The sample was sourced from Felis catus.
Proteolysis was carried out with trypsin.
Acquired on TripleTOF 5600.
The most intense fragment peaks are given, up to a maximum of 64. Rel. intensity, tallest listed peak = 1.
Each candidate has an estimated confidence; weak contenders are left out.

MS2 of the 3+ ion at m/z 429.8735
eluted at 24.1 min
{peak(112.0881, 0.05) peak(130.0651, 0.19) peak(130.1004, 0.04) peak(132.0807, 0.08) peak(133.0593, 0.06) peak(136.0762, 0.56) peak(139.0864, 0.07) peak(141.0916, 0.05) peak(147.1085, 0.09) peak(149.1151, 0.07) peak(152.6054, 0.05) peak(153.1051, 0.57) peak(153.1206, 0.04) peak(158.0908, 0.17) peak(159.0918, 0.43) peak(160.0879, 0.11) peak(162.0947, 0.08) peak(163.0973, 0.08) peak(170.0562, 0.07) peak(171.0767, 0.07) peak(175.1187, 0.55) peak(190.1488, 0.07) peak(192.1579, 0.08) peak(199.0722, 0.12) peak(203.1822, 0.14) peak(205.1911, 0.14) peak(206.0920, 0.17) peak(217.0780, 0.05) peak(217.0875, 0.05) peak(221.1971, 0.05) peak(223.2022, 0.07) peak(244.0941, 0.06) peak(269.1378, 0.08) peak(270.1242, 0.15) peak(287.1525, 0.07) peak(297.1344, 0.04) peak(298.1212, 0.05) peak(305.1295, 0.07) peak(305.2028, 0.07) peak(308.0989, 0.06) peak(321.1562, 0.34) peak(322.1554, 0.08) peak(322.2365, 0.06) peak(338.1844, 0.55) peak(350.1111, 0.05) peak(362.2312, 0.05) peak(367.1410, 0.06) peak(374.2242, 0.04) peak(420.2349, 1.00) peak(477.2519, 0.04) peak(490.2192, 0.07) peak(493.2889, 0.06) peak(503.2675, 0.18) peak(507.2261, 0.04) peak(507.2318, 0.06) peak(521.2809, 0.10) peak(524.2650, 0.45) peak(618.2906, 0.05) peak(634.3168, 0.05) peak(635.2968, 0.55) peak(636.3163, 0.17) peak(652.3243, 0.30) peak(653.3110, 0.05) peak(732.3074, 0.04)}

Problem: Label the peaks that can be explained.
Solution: 175.1187 = y1 +R | 338.1844 = y2 +Y | 524.2650 = y3 +W | 652.3243 = y4 +Q | 420.2349 = b1 +[+304.2054]-D | 521.2809 = b2 +T | 636.3163 = b3 +D | 158.0908 = y1-NH3 | 321.1562 = y2-NH3 | 507.2318 = y3-NH3 | 635.2968 = y4-NH3 | 503.2675 = b2-H2O | 493.2889 = a2 | 244.0941 = internal DQ | 112.0881 = immonium R-NH3 | 136.0762 = immonium Y | 159.0918 = immonium W

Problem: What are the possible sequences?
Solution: [+304.2054]-DTDQWYR, probability 0.99

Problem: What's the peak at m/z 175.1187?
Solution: Ion y1 is the peak at m/z 175.1187: the last residue (R), charge 1+.